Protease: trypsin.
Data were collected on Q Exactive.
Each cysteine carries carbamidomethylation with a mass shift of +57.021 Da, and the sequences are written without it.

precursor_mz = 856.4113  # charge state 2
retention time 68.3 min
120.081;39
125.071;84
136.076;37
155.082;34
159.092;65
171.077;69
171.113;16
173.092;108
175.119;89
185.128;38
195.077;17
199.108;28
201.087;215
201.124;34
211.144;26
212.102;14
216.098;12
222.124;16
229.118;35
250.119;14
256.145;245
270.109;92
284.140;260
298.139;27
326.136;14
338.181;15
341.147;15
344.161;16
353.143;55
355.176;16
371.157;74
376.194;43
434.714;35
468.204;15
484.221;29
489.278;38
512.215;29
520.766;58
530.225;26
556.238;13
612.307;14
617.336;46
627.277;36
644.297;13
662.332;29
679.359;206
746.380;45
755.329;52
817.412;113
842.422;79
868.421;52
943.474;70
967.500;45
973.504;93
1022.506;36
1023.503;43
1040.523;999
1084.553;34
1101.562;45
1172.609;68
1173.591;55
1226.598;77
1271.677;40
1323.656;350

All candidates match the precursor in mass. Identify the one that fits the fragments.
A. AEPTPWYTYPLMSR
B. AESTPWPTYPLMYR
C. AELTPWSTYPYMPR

Chosen: B (AESTPWPTYPLMYR). The b and y ion matches total 3 for A, 11 for B and 2 for C.

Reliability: confident, 99%
Peak labels: 136.076 is imm. Y | 159.092 is imm. W | 171.113 is internal-TP-28 | 173.092 is a2 | 175.119 is y1 | 199.108 is internal-TP | 201.087 is b2 | 211.144 is internal-PL | 256.145 is internal-PW-28 | 270.109 is b3-18 | 284.140 is internal-PW | 338.181 is y2 | 371.157 is b4-18 | 468.204 is b5-18 | 520.766 is y8(2+) | 662.332 is y10(2+) | 679.359 is y5 | 842.422 is y6 | 943.474 is y7 | 1022.506 is y8-18 | 1023.503 is y8-17 | 1040.523 is y8 | 1226.598 is y9 | 1323.656 is y10